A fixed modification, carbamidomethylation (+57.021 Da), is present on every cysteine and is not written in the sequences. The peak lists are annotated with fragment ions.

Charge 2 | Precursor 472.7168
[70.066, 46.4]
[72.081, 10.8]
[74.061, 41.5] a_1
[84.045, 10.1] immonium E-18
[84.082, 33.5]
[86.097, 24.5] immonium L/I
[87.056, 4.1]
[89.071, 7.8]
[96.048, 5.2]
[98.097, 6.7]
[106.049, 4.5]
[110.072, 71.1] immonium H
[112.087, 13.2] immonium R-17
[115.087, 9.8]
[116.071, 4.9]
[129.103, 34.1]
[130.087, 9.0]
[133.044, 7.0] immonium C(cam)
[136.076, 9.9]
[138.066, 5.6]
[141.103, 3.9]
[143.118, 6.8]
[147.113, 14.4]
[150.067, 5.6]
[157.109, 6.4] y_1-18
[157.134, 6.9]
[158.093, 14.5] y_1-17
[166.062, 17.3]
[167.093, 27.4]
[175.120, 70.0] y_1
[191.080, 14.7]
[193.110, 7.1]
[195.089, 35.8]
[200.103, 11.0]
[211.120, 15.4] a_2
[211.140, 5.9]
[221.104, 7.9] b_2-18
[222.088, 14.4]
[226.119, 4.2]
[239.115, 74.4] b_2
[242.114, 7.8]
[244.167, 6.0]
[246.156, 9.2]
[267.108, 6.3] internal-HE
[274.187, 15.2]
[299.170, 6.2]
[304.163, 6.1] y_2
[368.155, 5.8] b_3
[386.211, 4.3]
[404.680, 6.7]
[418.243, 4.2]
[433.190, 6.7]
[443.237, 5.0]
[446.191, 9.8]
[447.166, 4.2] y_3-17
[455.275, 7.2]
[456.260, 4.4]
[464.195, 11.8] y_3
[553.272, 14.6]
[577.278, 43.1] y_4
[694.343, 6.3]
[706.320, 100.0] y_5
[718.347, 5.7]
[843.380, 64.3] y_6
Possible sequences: {"THELCER": "confident, 99%"}
PTMs: only the fixed ones
Explained intensity: 55%
Cleavages seen: 6 of 6
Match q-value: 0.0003
Protein: Oxidoreductase YceM (yceM, A0ABY3ZGL7)
Residues: 285-291
Protein's organism: Streptomyces rimosus
Observed mass: 943.419 Da

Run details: The sample derives from Streptomyces rimosus subsp. rimosus. Experimental condition: material: cells. Digestion enzyme: trypsin. Instrument = Q Exactive HF. The software merged each recognised isotope cluster into one peak at charge 1.